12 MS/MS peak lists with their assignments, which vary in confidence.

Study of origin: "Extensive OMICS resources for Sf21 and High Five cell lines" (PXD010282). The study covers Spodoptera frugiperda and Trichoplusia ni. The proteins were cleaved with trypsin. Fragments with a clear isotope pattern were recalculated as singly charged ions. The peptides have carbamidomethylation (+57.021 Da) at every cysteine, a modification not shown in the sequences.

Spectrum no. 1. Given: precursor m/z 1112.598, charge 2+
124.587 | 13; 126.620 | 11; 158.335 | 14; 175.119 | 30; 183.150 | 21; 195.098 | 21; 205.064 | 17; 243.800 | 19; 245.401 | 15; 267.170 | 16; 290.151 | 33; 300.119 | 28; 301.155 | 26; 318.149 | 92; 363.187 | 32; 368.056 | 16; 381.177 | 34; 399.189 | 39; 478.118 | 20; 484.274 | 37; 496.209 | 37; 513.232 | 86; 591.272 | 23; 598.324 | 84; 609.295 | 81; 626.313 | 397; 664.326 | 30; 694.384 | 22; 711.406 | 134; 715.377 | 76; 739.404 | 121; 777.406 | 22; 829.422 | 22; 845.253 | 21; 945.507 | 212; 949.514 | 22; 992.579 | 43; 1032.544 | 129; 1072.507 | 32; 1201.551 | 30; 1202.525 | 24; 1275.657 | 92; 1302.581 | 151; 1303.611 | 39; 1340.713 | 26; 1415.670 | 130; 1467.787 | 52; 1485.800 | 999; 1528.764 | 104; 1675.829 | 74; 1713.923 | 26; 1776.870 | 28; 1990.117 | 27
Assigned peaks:
  363.187 y(3) +TDK
  664.326 y(6) +GLM
  777.406 y(7) +L
  945.507 y(9) +PA
  1032.544 y(10) +S
  1275.657 y(13) +GSV
  1485.800 y(15) +PL
  1713.923 y(17) +N(deam)I
  626.313 b(6)
  739.404 b(7) +I
  1467.787 y(15)-H2O
  609.295 b(6)-NH3
  183.150 a(2)
  711.406 a(7)
  513.232 int PNSVN(deam)
Peptide matches:
- IPNSVN(deam)IPLGSVSPALGLMTDK, 75%
- IPN(deam)SVNIPLGSVSPALGLMTDK, 10%
Positional isomers that this scan does not fully resolve.
Taxon: Trichoplusia ni

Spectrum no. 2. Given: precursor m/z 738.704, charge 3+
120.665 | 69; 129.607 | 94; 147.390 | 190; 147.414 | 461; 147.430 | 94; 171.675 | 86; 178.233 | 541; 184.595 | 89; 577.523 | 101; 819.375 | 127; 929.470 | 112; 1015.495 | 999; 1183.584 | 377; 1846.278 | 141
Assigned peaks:
  819.375 y(7)
  1015.495 y(9) +PV
  1183.584 y(11) +PA
  929.470 b(9)
Peptide matches:
- KSVPTTSNNTPAPVAVEEDEK as its M+1 isotope, 60%
- another sequence or form, 40%

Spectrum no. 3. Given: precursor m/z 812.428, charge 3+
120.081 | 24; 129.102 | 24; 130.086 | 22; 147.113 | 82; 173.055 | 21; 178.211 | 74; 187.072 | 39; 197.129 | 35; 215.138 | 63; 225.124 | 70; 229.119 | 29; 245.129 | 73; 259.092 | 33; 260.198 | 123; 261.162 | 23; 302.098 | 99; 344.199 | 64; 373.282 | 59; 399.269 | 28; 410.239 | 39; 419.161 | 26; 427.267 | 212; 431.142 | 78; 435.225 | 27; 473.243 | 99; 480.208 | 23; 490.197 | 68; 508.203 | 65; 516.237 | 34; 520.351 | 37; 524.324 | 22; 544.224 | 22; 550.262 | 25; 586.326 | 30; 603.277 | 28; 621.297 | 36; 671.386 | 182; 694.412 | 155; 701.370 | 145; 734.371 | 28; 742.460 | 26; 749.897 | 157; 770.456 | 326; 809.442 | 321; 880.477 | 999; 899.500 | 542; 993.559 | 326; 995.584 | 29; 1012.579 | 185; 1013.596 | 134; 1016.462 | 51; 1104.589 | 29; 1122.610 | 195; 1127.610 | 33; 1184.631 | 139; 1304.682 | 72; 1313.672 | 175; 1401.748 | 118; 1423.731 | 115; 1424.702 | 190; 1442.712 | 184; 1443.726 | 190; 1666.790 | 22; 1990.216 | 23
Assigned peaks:
  147.113 y(1) +K
  260.198 y(2) +I
  373.282 y(3) +I
  520.351 y(4) +F
  694.412 y(6) +SS
  809.442 y(7) +D
  880.477 y(8) +A
  993.559 y(9) +I
  1122.610 y(10) +E
  427.267 b(4)
  524.324 b(5) +P
  671.386 b(6) +F
  770.456 b(7) +V
  899.500 b(8) +E
  1012.579 b(9) +L
  1127.610 b(10) +N(deam)
  1184.631 b(11) +G
  1313.672 b(12) +E
  1442.712 b(13) +E
  129.102 y(1)-H2O
  130.086 y(1)-NH3
  1104.589 y(10)-H2O
  410.239 b(4)-NH3
  1424.702 b(13)-H2O
  399.269 a(4)
  742.460 a(7)
  173.055 int N(deam)G
  187.072 int GE
  229.119 int VE
  245.129 int PF
  259.092 int EE
  261.162 int FI
  302.098 int N(deam)GE
  344.199 int PFV
  431.142 int N(deam)GEE
  435.225 int SSFI
  586.326 int PFVEL
  120.081 immonium F
  1443.726 b(13) 13C
Peptide matches:
- KGQLPFVELN(deam)GEEIADSSFIIK, 99%
Calculated mass: 2434.2632 Da
Taxon: Trichoplusia ni

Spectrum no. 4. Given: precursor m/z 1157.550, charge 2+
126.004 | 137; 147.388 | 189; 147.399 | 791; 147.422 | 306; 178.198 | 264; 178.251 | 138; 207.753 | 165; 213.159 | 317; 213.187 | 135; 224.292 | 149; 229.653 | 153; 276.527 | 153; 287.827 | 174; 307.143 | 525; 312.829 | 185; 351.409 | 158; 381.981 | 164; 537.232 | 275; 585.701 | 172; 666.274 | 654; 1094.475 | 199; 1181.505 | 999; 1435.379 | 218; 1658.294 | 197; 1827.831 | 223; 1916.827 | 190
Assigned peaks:
  307.143 y(2) +CK
  537.232 y(4) +TE
  666.274 y(5) +E
  1094.475 y(9)
  1181.505 y(10) +S
  213.159 b(2) +VL
Peptide matches:
- VLSSVFQEEISNTNVETECK as its M+1 isotope, 90%
Calculated mass: 2312.0842 Da
Taxon: Trichoplusia ni

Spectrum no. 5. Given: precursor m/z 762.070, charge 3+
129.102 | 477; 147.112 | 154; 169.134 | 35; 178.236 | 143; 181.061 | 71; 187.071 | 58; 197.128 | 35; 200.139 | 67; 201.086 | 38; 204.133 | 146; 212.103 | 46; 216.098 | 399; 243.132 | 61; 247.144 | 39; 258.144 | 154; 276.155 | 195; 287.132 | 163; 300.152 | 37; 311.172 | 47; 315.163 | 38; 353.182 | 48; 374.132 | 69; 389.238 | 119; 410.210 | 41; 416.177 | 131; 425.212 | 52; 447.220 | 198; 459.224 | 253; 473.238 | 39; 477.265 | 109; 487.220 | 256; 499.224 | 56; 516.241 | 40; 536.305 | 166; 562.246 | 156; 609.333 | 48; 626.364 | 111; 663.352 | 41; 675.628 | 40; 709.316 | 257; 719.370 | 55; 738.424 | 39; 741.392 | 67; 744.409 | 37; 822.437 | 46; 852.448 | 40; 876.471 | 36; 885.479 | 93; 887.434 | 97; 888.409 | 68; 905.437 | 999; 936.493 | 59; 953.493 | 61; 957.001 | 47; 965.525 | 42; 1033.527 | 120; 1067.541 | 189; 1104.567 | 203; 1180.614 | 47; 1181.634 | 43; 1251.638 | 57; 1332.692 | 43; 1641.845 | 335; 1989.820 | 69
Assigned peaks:
  147.112 y(1) +K
  204.133 y(2) +G
  447.220 y(4) +NE
  562.246 y(5) +N(deam)
  709.316 y(6) +F
  905.437 y(8) +PV
  1033.527 y(9) +K
  1104.567 y(10) +A
  609.333 y(11)^2 +I
  1641.845 y(15)
  885.479 y(16)^2 +K
  216.098 b(2) +SQ
  287.132 b(3) +A
  416.177 b(4) +E
  953.493 b(9)
  1067.541 b(10) +N
  1180.614 b(11) +I
  129.102 y(1)-H2O
  315.163 y(3)-H2O
  887.434 y(8)-H2O
  888.409 y(8)-NH3
  876.471 y(16)-H2O^2
  169.134 int PV-CO
  187.071 int EG
  197.128 int PV
  200.139 int AK
  201.086 int AE
  212.103 int PN
  247.144 int VF
  300.152 int AEV
  311.172 int PNV
  425.212 int PNVN
  459.224 int PVFN(deam)
Peptide matches:
- SQAEVKPNVNIAKPVFN(deam)NEGK, 95%
Calculated mass: 2283.1859 Da
Taxon: Trichoplusia ni

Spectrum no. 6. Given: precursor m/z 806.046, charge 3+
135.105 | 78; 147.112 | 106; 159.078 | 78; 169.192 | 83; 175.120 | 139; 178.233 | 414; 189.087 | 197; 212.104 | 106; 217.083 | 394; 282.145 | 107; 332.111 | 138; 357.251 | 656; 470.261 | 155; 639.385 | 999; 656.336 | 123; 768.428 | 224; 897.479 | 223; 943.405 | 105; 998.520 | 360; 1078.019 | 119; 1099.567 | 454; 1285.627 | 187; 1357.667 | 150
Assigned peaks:
  147.112 y(1) +K
  357.251 y(3) +PI
  639.385 y(6) +PNA
  768.428 y(7) +E
  897.479 y(8) +E
  998.520 y(9) +T
  1099.567 y(10) +T
  1285.627 y(12) +DA
  217.083 b(2) +SE
  332.111 b(3) +D
  943.405 b(10)-H2O
  189.087 a(2)
  159.078 int SA
  212.104 int PN
  470.261 int PTTAV
Peptide matches:
- SEDTSAPTTAVADATTEEPNAPIK, 90%
Calculated mass: 2415.1289 Da
Taxon: Trichoplusia ni

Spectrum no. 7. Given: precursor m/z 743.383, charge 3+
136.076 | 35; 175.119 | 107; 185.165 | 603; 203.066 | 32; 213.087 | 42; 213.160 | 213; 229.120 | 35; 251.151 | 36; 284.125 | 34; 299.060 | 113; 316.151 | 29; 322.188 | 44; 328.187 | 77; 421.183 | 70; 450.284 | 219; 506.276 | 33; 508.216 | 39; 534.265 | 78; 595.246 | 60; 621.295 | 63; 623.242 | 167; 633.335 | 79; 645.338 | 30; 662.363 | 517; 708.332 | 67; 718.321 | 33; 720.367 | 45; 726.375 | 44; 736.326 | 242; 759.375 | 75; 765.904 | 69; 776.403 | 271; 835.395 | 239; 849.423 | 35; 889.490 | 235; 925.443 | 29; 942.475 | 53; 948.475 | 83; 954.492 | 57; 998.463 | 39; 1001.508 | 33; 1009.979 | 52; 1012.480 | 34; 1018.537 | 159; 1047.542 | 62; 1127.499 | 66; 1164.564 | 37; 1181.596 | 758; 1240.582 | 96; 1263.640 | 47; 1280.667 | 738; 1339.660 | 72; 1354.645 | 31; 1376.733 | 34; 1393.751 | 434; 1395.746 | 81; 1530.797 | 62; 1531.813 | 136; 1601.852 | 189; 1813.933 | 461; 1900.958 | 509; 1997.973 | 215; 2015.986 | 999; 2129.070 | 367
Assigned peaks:
  175.119 y(1) +R
  450.284 y(3) +FK
  662.363 y(5) +PD
  776.403 y(6) +N
  889.490 y(7) +L
  1018.537 y(8) +E
  1181.596 y(9) +Y
  1280.667 y(10) +V
  1393.751 y(11) +L
  1530.797 y(12) +H
  765.904 y(12)^2
  1601.852 y(13) +A
  1813.933 y(15) +PD
  1900.958 y(16) +S
  2015.986 y(17) +D
  2129.070 y(18) +L
  213.160 b(2) +VL
  328.187 b(3) +D
  835.395 b(8)
  948.475 b(9) +L
  1047.542 b(10) +V
  1339.660 b(12) +YE
  645.338 y(5)-NH3
  759.375 y(6)-NH3
  1001.508 y(8)-NH3
  1164.564 y(9)-NH3
  1263.640 y(10)-NH3
  1376.733 y(11)-NH3
  942.475 y(16)-NH3^2
  1997.973 y(17)-H2O
  185.165 a(2)
  203.066 int DS
  213.087 int PD
  229.120 int LD
  251.151 int HL
  284.125 int PDA
  316.151 int LDS
  322.188 int AHL
  421.183 int PDAH
  534.265 int PDAHL
  633.335 int PDAHLV
  136.076 immonium Y
Peptide matches:
- VLDSPDAHLVYELNPDFKR, 99%
Calculated mass: 2227.1273 Da
Taxon: Trichoplusia ni

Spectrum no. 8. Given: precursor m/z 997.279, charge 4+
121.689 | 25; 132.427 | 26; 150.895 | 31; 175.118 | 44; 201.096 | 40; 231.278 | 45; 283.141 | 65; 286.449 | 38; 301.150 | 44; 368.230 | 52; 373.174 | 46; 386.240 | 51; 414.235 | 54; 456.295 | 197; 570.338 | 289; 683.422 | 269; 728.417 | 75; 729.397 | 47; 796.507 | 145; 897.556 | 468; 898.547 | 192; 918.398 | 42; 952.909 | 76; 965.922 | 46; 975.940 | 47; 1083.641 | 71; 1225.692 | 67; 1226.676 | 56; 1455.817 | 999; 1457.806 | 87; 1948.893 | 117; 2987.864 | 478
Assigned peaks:
  175.118 y(1) +R
  456.295 y(4) +PAL
  570.338 y(5) +N
  683.422 y(6) +L
  796.507 y(7) +L
  897.556 y(8) +T
  1083.641 y(10) +SV
  1455.817 y(14)
  728.417 y(14)^2
  301.150 b(4)
  414.235 b(5) +I
  1225.692 b(13)
  283.141 b(4)-H2O
  386.240 a(5)
  373.174 int PSTS
Peptide matches:
- AATGIVDTKPSALVN(deam)GLTSTSTQTSQPSTSSVTLLNPALR, 80%
- another sequence or form, 20%

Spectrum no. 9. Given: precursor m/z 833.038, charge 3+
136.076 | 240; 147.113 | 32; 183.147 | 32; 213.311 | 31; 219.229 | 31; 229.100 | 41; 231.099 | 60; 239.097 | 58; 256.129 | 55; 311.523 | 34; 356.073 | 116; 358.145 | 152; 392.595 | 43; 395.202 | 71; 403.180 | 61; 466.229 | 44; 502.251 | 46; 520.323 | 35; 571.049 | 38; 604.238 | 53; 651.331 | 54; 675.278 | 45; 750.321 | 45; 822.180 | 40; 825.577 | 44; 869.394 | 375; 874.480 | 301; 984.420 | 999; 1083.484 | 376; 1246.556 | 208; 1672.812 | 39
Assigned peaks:
  395.202 y(3) +YGR
  651.331 y(5) +QQ
  869.394 y(7) +SM
  984.420 y(8) +N(deam)
  1083.484 y(9) +V
  1246.556 y(10) +Y
  403.180 b(4)
  502.251 b(5) +V
  256.129 b(3)-H2O
  229.100 int PM
  231.099 int TE
  358.145 int PME
  136.076 immonium Y
Peptide matches:
- ATTEVPMEYTQYVN(deam)SMQQYGR, 90%
Calculated mass: 2496.0937 Da
Taxon: Trichoplusia ni

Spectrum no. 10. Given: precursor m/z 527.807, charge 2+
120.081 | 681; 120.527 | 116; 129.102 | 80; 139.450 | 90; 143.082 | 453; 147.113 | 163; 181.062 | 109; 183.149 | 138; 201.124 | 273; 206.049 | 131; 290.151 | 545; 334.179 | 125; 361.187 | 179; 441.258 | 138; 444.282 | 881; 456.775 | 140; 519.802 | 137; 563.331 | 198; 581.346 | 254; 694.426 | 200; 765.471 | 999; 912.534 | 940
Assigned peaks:
  147.113 y(1) +K
  444.282 y(4) +PSL
  581.346 y(5) +H
  694.426 y(6) +L
  765.471 y(7) +A
  912.534 y(8) +F
  456.775 y(8)^2
  143.082 b(1) +(carb)-V
  290.151 b(2) +F
  361.187 b(3) +A
  129.102 y(1)-H2O
  563.331 y(5)-H2O
  201.124 int SL
  120.081 immonium F
Peptide matches:
- (carb)-VFALHPSLK, 85%
- another sequence or form, 15%
Calculated mass: 1053.5971 Da

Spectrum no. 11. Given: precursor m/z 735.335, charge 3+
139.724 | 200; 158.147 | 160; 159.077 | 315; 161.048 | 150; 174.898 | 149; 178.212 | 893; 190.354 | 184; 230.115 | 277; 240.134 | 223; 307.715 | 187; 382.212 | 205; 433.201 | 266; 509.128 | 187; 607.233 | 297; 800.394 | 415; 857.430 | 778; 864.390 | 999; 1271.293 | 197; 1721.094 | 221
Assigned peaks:
  864.390 y(8)
  159.077 b(2) +SA
  230.115 b(3) +A
  800.394 y(8)-CH4SO
Peptide matches:
- SAATQSPGHGSVQMPM(ox)SAEASR as its M+1 isotope, 55%
- another sequence or form, 45%

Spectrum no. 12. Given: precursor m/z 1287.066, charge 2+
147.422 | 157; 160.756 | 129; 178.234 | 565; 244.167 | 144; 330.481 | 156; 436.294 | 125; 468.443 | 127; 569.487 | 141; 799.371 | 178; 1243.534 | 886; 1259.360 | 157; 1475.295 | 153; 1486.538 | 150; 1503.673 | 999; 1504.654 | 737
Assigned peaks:
  244.167 y(2) +PK
  799.371 y(7)
  1243.534 y(11)
  1503.673 y(13) +PY
Peptide matches:
- YGLSVEEYQPYPESMGYGDYPK as its M+1 isotope, 60%
- another sequence or form, 40%